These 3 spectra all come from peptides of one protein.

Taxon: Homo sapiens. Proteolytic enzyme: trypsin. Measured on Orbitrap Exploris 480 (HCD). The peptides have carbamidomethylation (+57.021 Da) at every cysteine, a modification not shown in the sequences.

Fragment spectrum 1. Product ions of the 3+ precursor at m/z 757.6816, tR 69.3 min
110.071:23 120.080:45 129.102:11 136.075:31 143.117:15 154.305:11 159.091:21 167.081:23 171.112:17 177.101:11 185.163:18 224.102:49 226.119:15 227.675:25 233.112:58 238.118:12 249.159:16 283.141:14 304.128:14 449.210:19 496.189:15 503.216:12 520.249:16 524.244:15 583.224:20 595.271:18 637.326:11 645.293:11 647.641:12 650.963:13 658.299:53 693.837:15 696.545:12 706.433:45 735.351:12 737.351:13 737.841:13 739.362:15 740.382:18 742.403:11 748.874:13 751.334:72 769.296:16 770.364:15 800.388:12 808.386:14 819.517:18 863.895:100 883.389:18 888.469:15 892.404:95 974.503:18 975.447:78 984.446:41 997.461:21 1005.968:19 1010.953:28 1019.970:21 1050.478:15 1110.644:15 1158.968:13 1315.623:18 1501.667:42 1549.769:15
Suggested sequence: DGWHSWPIAHQWPQGPSAVD (prob. 0.99)
Peak labels:
* 110.071 = immonium H
* 143.117 = int. AV-CO
* 159.091 = immonium W
* 171.112 = int. AV
* 226.119 = int. PQ
* 233.112 = y(2)
* 283.141 = int. PQG
* 496.189 = b(4)
* 583.224 = b(5)
* 658.299 = b(11)²⁺
* 751.334 = b(12)²⁺
* 769.296 = b(6)
* 770.364 = y(8)
* 863.895 = b(14)²⁺
* 883.389 = b(15)-H2O²⁺
* 892.404 = b(15)²⁺
* 975.447 = b(17)-H2O²⁺
* 984.446 = b(17)²⁺
* 1010.953 = b(18)-H2O²⁺
* 1019.970 = b(18)²⁺
* 1050.478 = b(9)
* 1501.667 = b(12)

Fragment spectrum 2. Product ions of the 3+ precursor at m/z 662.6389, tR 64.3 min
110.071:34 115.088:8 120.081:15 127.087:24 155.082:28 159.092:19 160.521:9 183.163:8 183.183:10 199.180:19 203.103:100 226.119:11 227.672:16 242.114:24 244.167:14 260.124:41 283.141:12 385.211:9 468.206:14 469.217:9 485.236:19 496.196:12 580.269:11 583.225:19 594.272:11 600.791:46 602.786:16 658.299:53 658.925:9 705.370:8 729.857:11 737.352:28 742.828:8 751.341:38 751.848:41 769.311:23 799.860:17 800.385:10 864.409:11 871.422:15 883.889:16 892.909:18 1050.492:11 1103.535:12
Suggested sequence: DGWHSWPIAHQWPQGPS (prob. 0.99)
Peak labels:
* 110.071 = immonium H
* 127.087 = int. GP-CO
* 155.082 = int. GP
* 159.092 = immonium W
* 203.103 = y(2)
* 226.119 = int. PQ
* 242.114 = y(3)-H2O
* 260.124 = y(3)
* 283.141 = int. PQG
* 468.206 = y(5)-NH3
* 469.217 = int. WPQG
* 485.236 = y(5)
* 496.196 = b(4)
* 583.225 = b(5)
* 594.272 = b(10)²⁺
* 600.791 = y(11)-NH3²⁺
* 658.299 = b(11)²⁺
* 737.352 = y(13)-NH3²⁺
* 742.828 = b(12)-NH3²⁺
* 751.341 = b(12)²⁺
* 751.848 = b(12)²⁺ M+1
* 769.311 = b(6)
* 799.860 = b(13)²⁺
* 883.889 = b(15)-NH3²⁺
* 1050.492 = b(9)
* 1103.535 = y(10)-NH3

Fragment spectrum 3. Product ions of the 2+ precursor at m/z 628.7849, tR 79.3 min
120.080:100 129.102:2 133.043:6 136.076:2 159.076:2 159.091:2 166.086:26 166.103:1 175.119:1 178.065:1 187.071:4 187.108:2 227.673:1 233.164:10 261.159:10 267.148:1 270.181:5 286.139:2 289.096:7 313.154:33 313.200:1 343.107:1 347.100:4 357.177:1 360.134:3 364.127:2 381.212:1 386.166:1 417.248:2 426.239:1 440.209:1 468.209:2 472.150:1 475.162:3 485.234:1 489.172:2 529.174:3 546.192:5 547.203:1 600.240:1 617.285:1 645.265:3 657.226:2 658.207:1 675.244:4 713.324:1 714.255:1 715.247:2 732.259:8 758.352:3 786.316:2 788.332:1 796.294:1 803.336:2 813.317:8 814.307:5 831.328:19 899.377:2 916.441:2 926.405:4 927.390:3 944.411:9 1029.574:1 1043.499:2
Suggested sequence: GECQAEGVLFF (prob. 0.99)
Peak labels:
* 120.080 = immonium F
* 133.043 = immonium C(cam)
* 159.076 = a(2)
* 166.086 = y(1)
* 187.071 = b(2)
* 233.164 = int. LF-CO
* 261.159 = int. LF
* 270.181 = int. GVL
* 286.139 = int. EGV
* 289.096 = int. CQ
* 313.154 = y(2)
* 347.100 = b(3)
* 357.177 = int. AEGV
* 360.134 = int. CQA
* 386.166 = int. QAEG
* 417.248 = int. GVLF
* 426.239 = y(3)
* 475.162 = b(4)
* 489.172 = int. ECQA
* 529.174 = b(5)-NH3
* 546.192 = b(5)
* 657.226 = b(6)-H2O
* 658.207 = b(6)-NH3
* 675.244 = b(6)
* 714.255 = b(7)-H2O
* 732.259 = b(7)
* 803.336 = a(8)
* 813.317 = b(8)-H2O
* 814.307 = b(8)-NH3
* 831.328 = b(8)
* 926.405 = b(9)-H2O
* 927.390 = b(9)-NH3
* 944.411 = b(9)

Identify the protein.
Hemopexin (HPX, P02790).

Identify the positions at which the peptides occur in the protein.
GECQAEGVLFF (152-162), DGWHSWPIAHQWPQGPS (290-306), DGWHSWPIAHQWPQGPSAVD (290-309).

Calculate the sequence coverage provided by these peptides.
31/462 residues (7%).